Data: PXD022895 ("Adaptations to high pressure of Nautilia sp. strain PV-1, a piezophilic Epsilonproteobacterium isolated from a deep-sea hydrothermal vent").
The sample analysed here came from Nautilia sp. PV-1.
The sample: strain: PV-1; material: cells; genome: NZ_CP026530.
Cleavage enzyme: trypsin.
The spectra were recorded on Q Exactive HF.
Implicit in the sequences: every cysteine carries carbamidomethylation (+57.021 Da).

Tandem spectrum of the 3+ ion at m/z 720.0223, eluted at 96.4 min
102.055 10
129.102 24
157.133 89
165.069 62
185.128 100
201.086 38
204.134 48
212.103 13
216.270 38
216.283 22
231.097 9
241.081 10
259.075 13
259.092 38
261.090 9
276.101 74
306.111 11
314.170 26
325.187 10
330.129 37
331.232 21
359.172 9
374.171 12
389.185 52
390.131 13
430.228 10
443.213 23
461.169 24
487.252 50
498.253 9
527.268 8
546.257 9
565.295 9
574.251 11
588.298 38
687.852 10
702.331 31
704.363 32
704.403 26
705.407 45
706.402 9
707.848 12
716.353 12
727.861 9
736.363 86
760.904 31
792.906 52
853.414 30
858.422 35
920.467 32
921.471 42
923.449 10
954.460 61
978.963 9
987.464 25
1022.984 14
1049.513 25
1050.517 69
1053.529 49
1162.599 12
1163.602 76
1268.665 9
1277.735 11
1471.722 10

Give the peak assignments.
  204.134 y2
  430.228 y4
  487.252 y5
  588.298 y6
  716.353 y7
  853.414 y8
  954.460 y9
  1053.529 y10
  527.268 y10^2
  707.848 y13^2
  1471.722 y14
  736.363 y14^2
  792.906 y15^2
  858.422 y16^2
  987.464 y18^2
  1022.984 y19^2
  185.128 b2
  314.170 b3
  443.213 b4
  574.251 b5
  129.102 y1-H2O
  704.363 y14-CH4SO^2
  760.904 y15-CH4SO^2
  978.963 y18-NH3^2
  157.133 a2
  546.257 a5
  201.086 internal AE
  231.097 internal EE-CO
  241.081 internal EE-H2O
  259.092 internal EE
  261.090 internal EM
  306.111 internal GM[+15.9949]T
  330.129 internal AEE
  374.171 internal EML
  390.131 internal EEM
  461.169 internal AEEM
  102.055 imm. E

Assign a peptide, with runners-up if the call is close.
IAEEMLGM[+15.9949]TLVTHQTGPEGK
Certainty: 0.99

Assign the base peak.
The annotation at m/z 185.128 is b2, which stands for the first 2 residues (IA), charge 1+.

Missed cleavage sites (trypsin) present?
Count: 0.

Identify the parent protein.
Succinate--CoA ligase [ADP-forming] subunit beta (sucC, B9L5I6, Nautilia profundicola), residues 72 to 91.